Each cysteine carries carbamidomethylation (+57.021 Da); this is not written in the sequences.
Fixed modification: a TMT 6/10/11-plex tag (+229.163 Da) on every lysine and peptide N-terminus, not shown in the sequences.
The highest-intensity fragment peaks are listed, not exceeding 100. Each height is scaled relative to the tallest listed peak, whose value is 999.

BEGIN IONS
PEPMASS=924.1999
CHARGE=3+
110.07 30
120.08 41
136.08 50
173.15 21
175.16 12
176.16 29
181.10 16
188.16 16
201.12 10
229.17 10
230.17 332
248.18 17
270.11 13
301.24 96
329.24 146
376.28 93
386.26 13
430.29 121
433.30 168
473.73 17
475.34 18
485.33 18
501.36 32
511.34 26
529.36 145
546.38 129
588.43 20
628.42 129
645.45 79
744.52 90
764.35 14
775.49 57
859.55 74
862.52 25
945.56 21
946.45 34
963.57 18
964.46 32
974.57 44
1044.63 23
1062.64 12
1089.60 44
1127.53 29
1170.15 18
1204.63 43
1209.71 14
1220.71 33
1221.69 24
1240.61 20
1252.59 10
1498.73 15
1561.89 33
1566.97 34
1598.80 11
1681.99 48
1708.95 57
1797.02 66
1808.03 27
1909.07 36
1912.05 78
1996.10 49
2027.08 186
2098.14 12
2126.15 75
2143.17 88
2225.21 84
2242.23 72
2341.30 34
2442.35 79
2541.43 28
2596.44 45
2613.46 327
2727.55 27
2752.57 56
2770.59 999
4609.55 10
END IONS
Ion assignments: 376.28 [y1], 433.30 [y2], 546.38 [y3], 645.45 [y4], 744.52 [y5], 859.55 [y6], 974.57 [y7], 1089.60 [y8], 1204.63 [y9], 1561.89 [y10], 1708.95 [y11], 1808.03 [y12], 1909.07 [y13], 1996.10 [y14], 2143.17 [y15], 2242.23 [y16], 2341.30 [y17], 2442.35 [y18], 1221.69 [y18++], 329.24 [b1], 430.29 [b2], 529.36 [b3], 628.42 [b4], 775.49 [b5], 862.52 [b6], 963.57 [b7], 1062.64 [b8], 1209.71 [b9], 1566.97 [b10], 1681.99 [b11], 1797.02 [b12], 1912.05 [b13], 2027.08 [b14], 2126.15 [b15], 2225.21 [b16], 511.34 [b3-H2O], 945.56 [b7-H2O], 1044.63 [b8-H2O], 301.24 [a1], 501.36 [a3], 2098.14 [a15], 2770.59 [precursor], 201.12 [int TV], 120.08 [Imm-F], 230.17 [tag ion]
Peptide: VTVVFSTVFKDDDDVVIGK
Conf.: 0.99
Modifications: only the fixed ones
Chemical formula: C119[13C]12H211N24[15N]3O37
Monoisotopic mass: 2769.5773 Da
Precursor error: +0.2 ppm
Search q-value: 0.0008
Taxon: Homo sapiens
Observed mass: 2769.578 Da
Order taken from the database: none

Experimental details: The origin of the sample is Homo sapiens. The sample: material: esophageal biopsy; multiplexed: Barrett's esophagus, paired adjacent normal and non-Barrett's control biopsies. Digest: trypsin. Instrument | Q Exactive HF-X. The peak lists were processed by MaxQuant, which moves fragments of known charge to their 1+ m/z.